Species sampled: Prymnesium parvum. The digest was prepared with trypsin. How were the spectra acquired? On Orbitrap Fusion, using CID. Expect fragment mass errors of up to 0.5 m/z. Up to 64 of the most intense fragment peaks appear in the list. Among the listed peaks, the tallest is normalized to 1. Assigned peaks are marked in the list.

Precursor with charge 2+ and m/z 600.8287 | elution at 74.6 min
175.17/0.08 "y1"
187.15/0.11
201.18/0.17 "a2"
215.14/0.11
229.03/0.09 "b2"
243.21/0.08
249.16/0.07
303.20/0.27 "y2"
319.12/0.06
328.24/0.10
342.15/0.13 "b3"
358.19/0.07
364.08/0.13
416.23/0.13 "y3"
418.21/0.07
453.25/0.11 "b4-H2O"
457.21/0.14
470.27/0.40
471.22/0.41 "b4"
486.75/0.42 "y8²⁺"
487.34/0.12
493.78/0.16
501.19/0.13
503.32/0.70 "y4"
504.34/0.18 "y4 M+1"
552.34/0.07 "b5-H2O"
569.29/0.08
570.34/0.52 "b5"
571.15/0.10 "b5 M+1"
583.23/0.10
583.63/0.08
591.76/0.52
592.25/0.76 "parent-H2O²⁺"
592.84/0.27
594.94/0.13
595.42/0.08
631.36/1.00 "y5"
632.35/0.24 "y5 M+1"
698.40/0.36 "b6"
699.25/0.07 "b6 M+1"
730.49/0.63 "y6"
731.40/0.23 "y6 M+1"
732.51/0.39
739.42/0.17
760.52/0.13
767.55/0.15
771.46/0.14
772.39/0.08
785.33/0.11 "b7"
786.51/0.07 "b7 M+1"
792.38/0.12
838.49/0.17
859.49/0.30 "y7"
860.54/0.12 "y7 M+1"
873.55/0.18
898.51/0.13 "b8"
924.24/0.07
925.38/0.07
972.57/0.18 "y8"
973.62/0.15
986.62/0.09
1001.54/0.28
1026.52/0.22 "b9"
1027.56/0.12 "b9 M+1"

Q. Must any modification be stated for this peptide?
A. Nope.

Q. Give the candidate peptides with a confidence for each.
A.
1) LDLEVQSLQR (confidence 99%)

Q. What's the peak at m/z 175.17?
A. The ion observed at m/z 175.17 is y1. It represents the last residue (R), charge 1+.

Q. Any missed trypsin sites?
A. None present.

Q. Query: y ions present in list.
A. y1, y2, y3, y4, y5, y6, y7 and y8.